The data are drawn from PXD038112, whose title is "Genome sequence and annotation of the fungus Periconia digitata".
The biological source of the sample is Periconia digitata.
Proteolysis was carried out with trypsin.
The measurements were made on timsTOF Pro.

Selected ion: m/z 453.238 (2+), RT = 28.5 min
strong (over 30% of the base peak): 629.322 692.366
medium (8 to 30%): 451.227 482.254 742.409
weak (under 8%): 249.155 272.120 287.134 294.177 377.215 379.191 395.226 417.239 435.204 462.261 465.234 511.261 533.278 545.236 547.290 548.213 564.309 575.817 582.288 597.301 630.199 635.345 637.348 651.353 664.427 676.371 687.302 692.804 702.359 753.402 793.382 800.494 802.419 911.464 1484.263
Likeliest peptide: YLFSTFK [99%]
PTMs: none; Chemical formula: C46H64N8O11; Matched intensity: 41%; Cleavages seen: 5 of 6; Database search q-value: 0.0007; Observed mass: 904.461 Da; Termini: one end was not made by the enzyme; Stretches of unproven order: F6-K7
Ions assigned: 249.155 is a2; 294.177 is y2; 377.215 is y3-H2O; 395.226 is y3; 465.234 is y4-NH3; 482.254 is y4; 511.261 is b4; 629.322 is y5; 742.409 is y6